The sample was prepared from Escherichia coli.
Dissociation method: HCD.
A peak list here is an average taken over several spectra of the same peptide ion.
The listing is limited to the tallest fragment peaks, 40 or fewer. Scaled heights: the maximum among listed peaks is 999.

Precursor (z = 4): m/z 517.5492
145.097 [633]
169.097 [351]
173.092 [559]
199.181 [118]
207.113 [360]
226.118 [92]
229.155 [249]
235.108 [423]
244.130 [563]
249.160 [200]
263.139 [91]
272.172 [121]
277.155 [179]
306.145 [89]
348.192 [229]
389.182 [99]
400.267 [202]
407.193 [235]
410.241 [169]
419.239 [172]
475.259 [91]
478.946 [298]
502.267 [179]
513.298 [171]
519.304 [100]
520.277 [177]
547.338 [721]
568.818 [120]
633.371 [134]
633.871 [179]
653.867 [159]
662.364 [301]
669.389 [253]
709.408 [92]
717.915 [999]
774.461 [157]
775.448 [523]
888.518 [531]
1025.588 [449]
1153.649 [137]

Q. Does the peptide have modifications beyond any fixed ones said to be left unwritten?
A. Nope.

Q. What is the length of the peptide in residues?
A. 18 residues long.

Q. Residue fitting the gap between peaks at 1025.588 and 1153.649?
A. The match is glutamine (Q): gap 128.061, residue mass 128.059.

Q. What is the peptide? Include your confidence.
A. TAAYLLPALQHLLDFPRK
Confidence in the match: almost certain

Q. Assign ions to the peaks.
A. 145.097 -> a2, 169.097 -> int. PA, 173.092 -> b2, 207.113 -> int. AY-CO, 226.118 -> b3-H2O, 235.108 -> int. AY, 244.130 -> b3, 249.160 -> int. YL-CO, 277.155 -> int. YL, 306.145 -> int. AAY, 348.192 -> int. AYL, 389.182 -> b4-H2O, 400.267 -> y3, 407.193 -> b4, 410.241 -> int. PALQ, 478.946 -> y12³⁺, 502.267 -> b5-H2O, 513.298 -> y8²⁺, 520.277 -> b5, 547.338 -> y4, 568.818 -> y9-NH3²⁺, 633.871 -> y10²⁺, 662.364 -> y5, 669.389 -> y11²⁺, 709.408 -> y12-NH3²⁺, 717.915 -> y12²⁺, 774.461 -> y13²⁺, 775.448 -> y6, 1025.588 -> y8, 1153.649 -> y9

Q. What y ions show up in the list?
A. y3, y4, y5, y6, y8, y9, y10, y11, y12 and y13.

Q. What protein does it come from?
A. ATP-dependent RNA helicase SrmB (srmB, P21507), residues 55 to 72.

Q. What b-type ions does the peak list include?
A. b2, b3, b4 and b5.